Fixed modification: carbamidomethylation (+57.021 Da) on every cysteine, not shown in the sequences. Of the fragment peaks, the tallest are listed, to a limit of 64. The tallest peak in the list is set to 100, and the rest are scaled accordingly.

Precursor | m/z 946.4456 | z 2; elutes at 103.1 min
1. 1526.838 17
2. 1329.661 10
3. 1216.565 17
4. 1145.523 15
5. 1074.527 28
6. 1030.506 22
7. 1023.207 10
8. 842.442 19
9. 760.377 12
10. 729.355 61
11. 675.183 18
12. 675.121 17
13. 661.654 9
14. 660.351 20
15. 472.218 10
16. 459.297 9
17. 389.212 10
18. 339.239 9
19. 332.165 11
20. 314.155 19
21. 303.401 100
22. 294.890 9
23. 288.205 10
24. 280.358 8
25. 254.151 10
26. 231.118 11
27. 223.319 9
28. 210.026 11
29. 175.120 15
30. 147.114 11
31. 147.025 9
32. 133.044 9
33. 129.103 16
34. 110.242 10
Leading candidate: MVTACLADGMLPDQNQK [confident, 99%]
Mods: only the fixed ones; Calculated mass: 1890.8638 Da; Precursor error: +6.8 ppm; Intensity explained: 40%; Protein match: Alanine--tRNA ligase, mitochondrial (AlaRS-m, Q9VRJ1); Protein positions: 312-328; Order taken from the database: M1-V2, A4-C5, G9-M10, P12-Q14, N15-Q16
Peaks accounted for: 129.103 is y1-H2O, 133.044 is imm(C(cam)), 147.114 is y1, 231.118 is b2, 314.155 is b3-H2O, 332.165 is b3, 389.212 is y3, 729.355 is y6, 842.442 is y7, 1030.506 is y9, 1145.523 is y10, 1216.565 is y11, 1329.661 is y12

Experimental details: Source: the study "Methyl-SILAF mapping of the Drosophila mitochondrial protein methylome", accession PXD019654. organism=Drosophila melanogaster. Cleaved with trypsin. The data were collected using HCD fragmentation.